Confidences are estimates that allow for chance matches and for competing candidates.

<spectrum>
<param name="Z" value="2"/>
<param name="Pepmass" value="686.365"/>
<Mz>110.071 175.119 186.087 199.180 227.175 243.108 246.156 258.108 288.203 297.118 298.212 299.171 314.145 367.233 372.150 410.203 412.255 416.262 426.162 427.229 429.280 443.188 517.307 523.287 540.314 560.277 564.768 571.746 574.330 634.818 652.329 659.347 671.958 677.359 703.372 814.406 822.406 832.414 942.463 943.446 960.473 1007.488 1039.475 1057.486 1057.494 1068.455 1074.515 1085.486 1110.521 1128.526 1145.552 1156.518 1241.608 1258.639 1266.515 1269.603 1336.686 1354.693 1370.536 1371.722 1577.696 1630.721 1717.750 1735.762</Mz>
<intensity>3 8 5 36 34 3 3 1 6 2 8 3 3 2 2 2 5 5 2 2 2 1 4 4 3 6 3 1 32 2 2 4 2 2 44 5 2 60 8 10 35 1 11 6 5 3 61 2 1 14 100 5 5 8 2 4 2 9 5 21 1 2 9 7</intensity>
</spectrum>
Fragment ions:
175.119: y1
288.203: y2
416.262: y3
517.307: y4
574.330: y5
703.372: y6
832.414: y7
960.473: y8
1074.515: y9
1145.552: y10
1258.639: y11
227.175: b2
298.212: b3
412.255: b4
540.314: b5
814.406: y7-H2O
942.463: y8-H2O
943.446: y8-NH3
1057.494: y9-NH3
1128.526: y10-NH3
564.768: y10-NH3++
1241.608: y11-NH3
523.287: b5-NH3
652.329: b6-NH3
199.180: a2
677.359: precursor-H2O++
1371.722: precursor
186.087: internal AN
243.108: internal NQ
258.108: internal QE
299.171: internal LAN
314.145: internal ANQ
372.150: internal NQE
427.229: internal LANQ
443.188: internal ANQE
Call: LLANQEEGTQIR
How sure: 99%
Modified residues: none; Chemical formula: C57H98N18O21; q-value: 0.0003

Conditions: Proteolytic enzyme: trypsin. Instrument of acquisition: Orbitrap Fusion Lumos. The peak lists were processed by MaxQuant, which moves fragments of known charge to their 1+ m/z.